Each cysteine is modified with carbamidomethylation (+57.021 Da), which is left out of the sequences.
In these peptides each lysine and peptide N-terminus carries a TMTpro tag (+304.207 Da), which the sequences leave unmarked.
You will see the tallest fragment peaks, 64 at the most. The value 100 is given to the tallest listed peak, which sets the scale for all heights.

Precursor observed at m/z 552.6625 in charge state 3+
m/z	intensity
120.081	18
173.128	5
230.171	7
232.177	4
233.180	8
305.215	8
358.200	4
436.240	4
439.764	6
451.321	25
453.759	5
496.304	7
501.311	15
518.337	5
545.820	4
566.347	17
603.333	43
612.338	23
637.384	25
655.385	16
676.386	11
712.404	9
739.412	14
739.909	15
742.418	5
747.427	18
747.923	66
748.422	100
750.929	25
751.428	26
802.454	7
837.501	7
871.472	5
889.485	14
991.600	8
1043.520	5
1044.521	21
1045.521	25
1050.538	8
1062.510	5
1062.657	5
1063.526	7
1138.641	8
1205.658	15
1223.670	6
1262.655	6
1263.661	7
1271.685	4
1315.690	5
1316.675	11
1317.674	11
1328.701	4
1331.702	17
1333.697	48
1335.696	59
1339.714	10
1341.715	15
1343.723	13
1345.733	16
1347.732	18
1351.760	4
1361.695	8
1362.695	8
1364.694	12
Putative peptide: GRPGFSIADK (prob. 99%)
Modified residues: only the fixed ones
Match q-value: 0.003
Protein match: Large ribosomal subunit protein uL5 (RPL11, P62913)
Observed mass: 1654.966 Da
Peptide ends: one end was not made by the enzyme
Order taken from the database: G1-R2, P3-F5
Fragment matches:
| m/z | ion |
|---|---|
| 451.321 | y1+ |
| 566.347 | y2+ |
| 637.384 | y3+ |
| 837.501 | y5+ |
| 1138.641 | y8+ |
| 518.337 | b2+ |
| 453.759 | b6++ |
| 545.820 | b8++ |
| 1205.658 | b9+ |
| 603.333 | b9++ |
| 501.311 | b2-NH3+ |
| 655.385 | b4-NH3+ |
| 802.454 | b5-NH3+ |
| 889.485 | b6-NH3+ |
| 120.081 | F immonium |
| 305.215 | cleaved tag |

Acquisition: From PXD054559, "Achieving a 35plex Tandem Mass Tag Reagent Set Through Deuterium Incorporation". The material is from Homo sapiens. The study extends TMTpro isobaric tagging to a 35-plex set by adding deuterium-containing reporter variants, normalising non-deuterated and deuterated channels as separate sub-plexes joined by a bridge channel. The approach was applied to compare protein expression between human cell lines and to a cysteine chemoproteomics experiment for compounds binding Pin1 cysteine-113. Sample details: material: cells. The enzyme used for digestion was trypsin. How were the ions fragmented? By HCD.